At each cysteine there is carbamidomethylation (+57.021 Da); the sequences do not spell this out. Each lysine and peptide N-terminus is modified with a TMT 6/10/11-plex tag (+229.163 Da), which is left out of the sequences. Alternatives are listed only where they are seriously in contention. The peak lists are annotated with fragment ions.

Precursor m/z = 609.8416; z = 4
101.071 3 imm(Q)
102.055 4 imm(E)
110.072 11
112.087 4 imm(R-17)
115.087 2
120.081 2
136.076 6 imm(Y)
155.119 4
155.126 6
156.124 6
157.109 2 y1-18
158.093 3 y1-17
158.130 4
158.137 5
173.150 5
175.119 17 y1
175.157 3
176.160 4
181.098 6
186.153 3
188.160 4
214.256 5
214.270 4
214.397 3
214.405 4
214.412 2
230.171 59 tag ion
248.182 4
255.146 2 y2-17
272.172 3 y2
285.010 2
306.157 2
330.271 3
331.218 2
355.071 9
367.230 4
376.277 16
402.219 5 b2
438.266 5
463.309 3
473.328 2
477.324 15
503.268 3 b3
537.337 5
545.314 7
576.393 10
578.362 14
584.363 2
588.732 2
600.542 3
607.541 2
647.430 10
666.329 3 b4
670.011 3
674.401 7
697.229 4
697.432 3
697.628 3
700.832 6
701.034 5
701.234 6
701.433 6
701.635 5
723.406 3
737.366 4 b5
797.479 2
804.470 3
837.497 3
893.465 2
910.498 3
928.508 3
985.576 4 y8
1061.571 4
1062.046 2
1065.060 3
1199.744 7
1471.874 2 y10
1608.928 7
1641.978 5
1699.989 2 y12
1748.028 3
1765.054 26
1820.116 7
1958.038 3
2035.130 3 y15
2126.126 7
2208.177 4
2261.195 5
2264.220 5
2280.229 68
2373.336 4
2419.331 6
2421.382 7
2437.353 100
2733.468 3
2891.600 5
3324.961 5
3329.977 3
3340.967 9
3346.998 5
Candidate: GDTYAVEKEGGKQGGPR
Confidence in the match: 0.90
Runners-up: none
Formula: C97[13C]12H177N26[15N]3O33; Bonds covered: 8 of 16; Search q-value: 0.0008; Protein: Protein KHNYN (KHNYN, O15037); Organism: Homo sapiens; Measured neutral mass: 2435.337 Da

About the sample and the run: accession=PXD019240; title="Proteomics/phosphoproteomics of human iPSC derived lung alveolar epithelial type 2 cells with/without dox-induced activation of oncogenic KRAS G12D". The specimen is from Homo sapiens. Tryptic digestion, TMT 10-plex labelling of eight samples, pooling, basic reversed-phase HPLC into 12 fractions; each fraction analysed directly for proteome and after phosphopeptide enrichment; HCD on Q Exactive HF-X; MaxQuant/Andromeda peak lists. Conditions of this sample: strain: iPSC line with NKX2-1 GFP and SFTPC tdTomato reporters; material: iPSC-derived alveolar epithelial type 2 cells; genotype: doxycycline-inducible KRAS G12D in AAVS1; extract: whole proteome; tmt mix: doxycycline vs vehicle. Proteins were subjected to digestion with trypsin. Acquisition was done on Q Exactive HF-X. Multiply charged fragments may be listed at their singly charged m/z, since the data were charge-deconvoluted.